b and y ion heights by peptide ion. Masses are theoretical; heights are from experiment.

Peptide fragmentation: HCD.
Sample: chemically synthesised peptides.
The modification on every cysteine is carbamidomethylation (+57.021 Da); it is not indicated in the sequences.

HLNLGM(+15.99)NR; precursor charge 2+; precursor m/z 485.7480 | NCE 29
175.119 = 51 = y1
251.150 = 795 = b2
365.193 = 77 = b3
478.277 = 64 = b4
493.219 = 128 = y4
606.303 = 154 = y5
682.334 = 26 = b6
720.346 = 1000 = y6
833.430 = 410 = y7

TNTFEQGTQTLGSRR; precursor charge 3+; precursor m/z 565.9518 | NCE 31
175.119 = 40 = y1
216.098 = 260 = b2
317.146 = 80 = b3
409.236 = 10 = y7++
459.759 = 20 = y8++
475.274 = 10 = y4
488.270 = 290 = y9++
552.299 = 410 = y10++
616.821 = 760 = y11++
690.355 = 770 = y12++
740.879 = 1000 = y13++
797.900 = 100 = y14++

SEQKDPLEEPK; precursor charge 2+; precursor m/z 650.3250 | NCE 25
147.113 = 60 = y1
217.082 = 220 = b2
244.166 = 910 = y2
345.140 = 270 = b3
373.208 = 170 = y3
414.211 = 10 = y7++
473.235 = 90 = b4
478.258 = 50 = y8++
502.251 = 80 = y4
528.746 = 10 = b9++
542.288 = 710 = y9++
588.262 = 730 = b5
606.809 = 60 = y10++
615.335 = 20 = y5
712.388 = 1000 = y6
798.399 = 60 = b7
827.415 = 630 = y7
927.442 = 180 = b8
955.509 = 390 = y8
1056.484 = 560 = b9
1083.568 = 130 = y9

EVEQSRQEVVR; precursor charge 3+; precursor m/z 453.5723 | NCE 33
175.119 = 180 = y1
229.118 = 40 = b2
274.187 = 90 = y2
373.256 = 120 = y3
393.733 = 110 = y6++
437.249 = 560 = y7++
501.278 = 520 = y8++
502.298 = 110 = y4
565.799 = 1000 = y9++
615.333 = 80 = y10++
630.357 = 70 = y5
857.411 = 20 = b7

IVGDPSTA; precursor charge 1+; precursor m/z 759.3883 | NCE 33
191.103 = 180 = y2
213.160 = 260 = b2
270.181 = 50 = b3
278.135 = 100 = y3
375.187 = 1000 = y4
385.208 = 210 = b4
482.261 = 40 = b5
490.214 = 40 = y5
547.236 = 40 = y6
569.293 = 50 = b6
646.304 = 40 = y7
670.341 = 30 = b7